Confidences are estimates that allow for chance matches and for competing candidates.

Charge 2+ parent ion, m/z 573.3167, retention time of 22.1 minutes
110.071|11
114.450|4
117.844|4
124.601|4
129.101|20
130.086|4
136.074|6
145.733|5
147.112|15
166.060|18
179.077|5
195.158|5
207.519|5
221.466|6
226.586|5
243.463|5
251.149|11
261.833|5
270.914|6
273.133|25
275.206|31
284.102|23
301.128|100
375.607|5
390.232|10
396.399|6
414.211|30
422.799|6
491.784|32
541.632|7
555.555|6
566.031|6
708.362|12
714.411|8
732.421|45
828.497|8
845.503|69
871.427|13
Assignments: 147.11 y1 | 275.21 y2 | 390.23 y3 | 732.42 y7 | 845.50 y8 | 491.78 y9^2 | 301.13 b2 | 414.21 b3 | 871.43 b8 | 129.10 y1-18 | 130.09 y1-17 | 714.41 y7-18 | 273.13 a2 | 251.15 internal HL | 110.07 imm. H | 136.07 imm. Y
Peptide call: YHLGLTADKK, 99%
Modifications: none; Calculated mass: 1144.6241 Da; Bond coverage: 6 of 9; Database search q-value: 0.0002; Source protein: oxoglutarate dehydrogenase (succinyl-transferring) (kgd, A5FKI2); Location: 286-295; Species: Flavobacterium johnsoniae; Residues the ladder does not order: G4-A7

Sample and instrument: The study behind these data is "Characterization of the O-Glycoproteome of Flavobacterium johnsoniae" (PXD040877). Sampled organism(s): Flavobacterium johnsoniae UW101. Conditions of this sample: strain: UW101; material: soluble fraction; extract: SDS-PAGE gel bands, trypsin digest. Digestion: trypsin. MS/MS acquired on Orbitrap Fusion Lumos.